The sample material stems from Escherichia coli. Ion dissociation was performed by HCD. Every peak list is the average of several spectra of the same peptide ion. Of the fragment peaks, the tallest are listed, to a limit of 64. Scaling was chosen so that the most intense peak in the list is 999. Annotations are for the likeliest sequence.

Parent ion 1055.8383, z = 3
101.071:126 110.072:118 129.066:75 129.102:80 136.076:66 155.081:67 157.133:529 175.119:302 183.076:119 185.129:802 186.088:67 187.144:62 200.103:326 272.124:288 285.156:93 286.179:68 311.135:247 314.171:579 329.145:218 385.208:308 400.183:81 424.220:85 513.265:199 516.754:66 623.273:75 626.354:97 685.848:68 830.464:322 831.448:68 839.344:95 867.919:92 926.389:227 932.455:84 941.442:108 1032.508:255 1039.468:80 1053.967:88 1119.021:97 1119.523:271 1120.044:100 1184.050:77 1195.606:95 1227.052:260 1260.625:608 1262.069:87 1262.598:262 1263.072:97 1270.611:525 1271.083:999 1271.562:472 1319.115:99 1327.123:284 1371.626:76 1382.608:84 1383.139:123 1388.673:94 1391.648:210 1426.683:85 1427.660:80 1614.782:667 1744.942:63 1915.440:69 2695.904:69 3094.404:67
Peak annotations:
y1	175.119
y7	830.464
y11	1260.625
y12	1388.673
y14	1614.782
y19^2	1119.021
y21^2	1227.052
y23^2	1327.123
y25^2	1426.683
b2	185.129
b3	314.171
b4	385.208
b5	513.265
b6	626.354
y12-H2O^2	685.848
y15-NH3^2	867.919
y18-NH3^2	1053.967
y22-NH3^2	1262.069
a2	157.133
a3	286.179
AQ internal	200.103
AEA internal	272.124
EAQ-H2O internal	311.135
EAQ internal	329.145
AEAQ internal	400.183
imm Q	101.071
imm H	110.072
Candidate sequences:
- LAEAQLSSELQDEHPEQPSMDELAQTIR, probability 0.90
PTMs: none
Formula: C132H213N37O51S
Calculated monoisotopic mass: 3164.4932 Da
Explained intensity: 56%
Cleavages seen: 12 of 27
Protein: Heat shock protein HspQ (hspQ, P0AB20)
Position in protein: 68-95
Species: Escherichia coli
Order taken from the database: L1-A2, S8-E9, L10-H14, P15-E16, P18-D21, E22-I27